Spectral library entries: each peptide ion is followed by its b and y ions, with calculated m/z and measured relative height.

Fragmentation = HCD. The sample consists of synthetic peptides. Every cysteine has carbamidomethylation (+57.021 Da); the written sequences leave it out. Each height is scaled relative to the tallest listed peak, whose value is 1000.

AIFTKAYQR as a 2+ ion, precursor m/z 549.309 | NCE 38
175.119 <237> [y1]  185.128 <328> [b2]  303.178 <54> [y2]  332.197 <52> [b3]  333.190 <137> [y5^2]  383.714 <135> [y6^2]  433.245 <24> [b4]  457.248 <209> [y7^2]  466.241 <192> [y3]  513.790 <32> [y8^2]
537.278 <797> [y4]  665.373 <573> [y5]  766.421 <798> [y6]  913.489 <1000> [y7]  1026.573 <19> [y8]

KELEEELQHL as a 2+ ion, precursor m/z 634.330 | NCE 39
132.102 <35> [y1]  258.145 <142> [b2]  269.161 <1000> [y2]  397.219 <104> [y3]  500.271 <43> [b4]  510.303 <63> [y4]  629.314 <101> [b5]  639.346 <68> [y5]  758.357 <139> [b6]  768.389 <72> [y6]
871.441 <126> [b7]  897.431 <87> [y7]  999.499 <82> [b8]  1010.515 <122> [y8]  1139.558 <47> [y9]

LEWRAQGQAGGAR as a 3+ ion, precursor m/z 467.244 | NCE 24
175.119 <7> [y1]  216.122 <7> [y5^2]  243.134 <166> [b2]  293.161 <7> [b4^2]  303.178 <11> [y3]  360.199 <144> [y4]  392.709 <14> [b6^2]  431.236 <208> [y5]  485.249 <32> [b8^2]  486.260 <119> [y10^2]
520.767 <10> [b9^2]  559.295 <23> [y6]  579.300 <1000> [y11^2]  616.316 <77> [y7]  643.821 <405> [y12^2]  784.410 <35> [b6]  841.432 <37> [b7]  969.490 <12> [b8]

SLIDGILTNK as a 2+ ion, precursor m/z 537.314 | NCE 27
147.113 <19> [y1]  201.123 <787> [b2]  261.156 <70> [y2]  314.207 <103> [b3]  362.203 <150> [y3]  429.234 <47> [b4]  437.256 <169> [y8^2]  475.287 <207> [y4]  486.256 <31> [b5]  493.798 <16> [y9^2]
588.372 <44> [y5]  599.340 <26> [b6]  645.393 <378> [y6]  712.424 <9> [b7]  760.420 <977> [y7]  813.472 <4> [b8]  873.504 <1000> [y8]  986.588 <6> [y9]

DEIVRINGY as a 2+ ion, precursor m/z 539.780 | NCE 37
182.081 <1000> [y1]  239.103 <40> [y2]  245.077 <288> [b2]  358.161 <42> [b3]  613.330 <78> [b5]  622.331 <118> [y5]  721.399 <317> [y6]  834.483 <318> [y7]  840.457 <28> [b7]